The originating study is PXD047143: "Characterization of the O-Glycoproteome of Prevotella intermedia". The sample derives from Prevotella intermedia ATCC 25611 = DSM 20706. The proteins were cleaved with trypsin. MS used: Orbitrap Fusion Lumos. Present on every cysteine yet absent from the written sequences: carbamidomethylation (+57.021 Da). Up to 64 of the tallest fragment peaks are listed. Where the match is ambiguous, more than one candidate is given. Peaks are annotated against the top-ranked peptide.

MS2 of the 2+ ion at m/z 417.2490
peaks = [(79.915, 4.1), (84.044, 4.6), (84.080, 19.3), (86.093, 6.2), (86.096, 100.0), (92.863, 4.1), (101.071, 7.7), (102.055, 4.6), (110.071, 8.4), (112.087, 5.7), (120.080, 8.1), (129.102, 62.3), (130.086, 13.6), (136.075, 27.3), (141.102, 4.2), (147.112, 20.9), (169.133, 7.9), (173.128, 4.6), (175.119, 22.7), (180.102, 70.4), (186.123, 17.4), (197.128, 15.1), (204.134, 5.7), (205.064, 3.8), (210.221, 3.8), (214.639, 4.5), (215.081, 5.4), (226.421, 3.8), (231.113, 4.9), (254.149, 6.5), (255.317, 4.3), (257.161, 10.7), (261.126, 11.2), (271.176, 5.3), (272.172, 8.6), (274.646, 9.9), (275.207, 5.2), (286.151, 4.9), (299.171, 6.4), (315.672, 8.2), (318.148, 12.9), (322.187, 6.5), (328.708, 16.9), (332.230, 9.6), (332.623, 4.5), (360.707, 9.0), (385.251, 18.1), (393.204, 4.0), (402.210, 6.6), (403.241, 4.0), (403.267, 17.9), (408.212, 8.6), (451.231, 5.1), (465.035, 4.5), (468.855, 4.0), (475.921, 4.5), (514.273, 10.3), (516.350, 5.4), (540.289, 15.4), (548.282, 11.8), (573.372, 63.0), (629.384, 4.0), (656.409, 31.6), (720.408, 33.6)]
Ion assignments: 84.080 (imm K-NH3) | 86.096 (imm L/I) | 129.102 (y_1-H2O) | 130.086 (y_1-NH3) | 147.112 (y_1) | 197.128 (b_2-CH4SO) | 254.149 (b_3-CH4SO) | 257.161 (internal-AGK) | 261.126 (b_2) | 275.207 (y_2) | 299.171 (internal-GIAG) | 318.148 (b_3) | 328.708 (y_7-CH4SO 2+) | 332.230 (y_3) | 360.707 (y_7 2+) | 385.251 (precursor-CH4SO 2+) | 403.267 (y_4) | 516.350 (y_5) | 573.372 (y_6) | 656.409 (y_7-CH4SO) | 720.408 (y_7)
Leading candidate: IM[Oxidation]GIAGKK, 0.99
Elemental formula: C36H68N10O10S | Precursor mass error: -0.7 ppm | Share of listed intensity explained: 57% | Backbone bonds with an ion: 7 of 7 | Protein: Cell division protein FtsA (ftsA, A0A2M8TW97) | Taxon: Prevotella intermedia | Observed mass: 832.483 Da